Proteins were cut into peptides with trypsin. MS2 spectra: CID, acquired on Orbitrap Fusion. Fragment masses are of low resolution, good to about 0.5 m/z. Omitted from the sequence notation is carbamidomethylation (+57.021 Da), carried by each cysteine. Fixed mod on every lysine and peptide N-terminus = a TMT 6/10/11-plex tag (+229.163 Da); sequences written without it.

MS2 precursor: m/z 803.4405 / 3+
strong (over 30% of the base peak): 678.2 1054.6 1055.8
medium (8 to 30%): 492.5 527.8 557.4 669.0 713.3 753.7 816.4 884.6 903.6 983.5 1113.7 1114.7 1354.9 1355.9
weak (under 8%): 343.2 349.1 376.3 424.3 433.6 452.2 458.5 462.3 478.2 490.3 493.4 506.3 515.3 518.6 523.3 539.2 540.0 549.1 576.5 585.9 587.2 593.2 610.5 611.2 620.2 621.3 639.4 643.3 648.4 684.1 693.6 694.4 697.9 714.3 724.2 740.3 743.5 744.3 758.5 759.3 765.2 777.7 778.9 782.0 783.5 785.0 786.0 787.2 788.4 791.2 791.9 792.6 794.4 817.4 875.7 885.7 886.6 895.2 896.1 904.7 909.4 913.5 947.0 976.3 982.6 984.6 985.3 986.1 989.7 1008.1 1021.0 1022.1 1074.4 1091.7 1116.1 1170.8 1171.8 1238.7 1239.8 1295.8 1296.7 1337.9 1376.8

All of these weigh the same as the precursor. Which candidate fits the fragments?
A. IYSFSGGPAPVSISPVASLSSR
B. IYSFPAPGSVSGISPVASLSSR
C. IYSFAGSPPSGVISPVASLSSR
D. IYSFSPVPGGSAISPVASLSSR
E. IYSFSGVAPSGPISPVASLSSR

E; IYSFSGVAPSGPISPVASLSSR.

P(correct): 99%
Fragment annotation: b7++ = 492.5 | b2 = 506.3 | b8++ = 527.8 | y11++ = 557.4 | y12++ = 585.9 | b11-H2O++ = 639.4 | b11++ = 648.4 | y14-H2O++ = 669.0 | y14++ = 678.2 | y15++ = 713.3 | b4 = 740.3 | b13++ = 753.7 | y8 = 816.4 | y8 iso1 = 817.4 | b6 = 884.6 | b6 iso1 = 885.7 | y9 = 903.6 | y9 iso1 = 904.7 | b7 = 983.5 | b7 iso1 = 984.6 | b8 = 1054.6 | b8 iso1 = 1055.8 | y11 = 1113.7 | y12 = 1170.8 | y12 iso1 = 1171.8 | b10 = 1238.7 | b10 iso1 = 1239.8 | b11 = 1295.8 | y14 = 1354.9 | y14 iso1 = 1355.9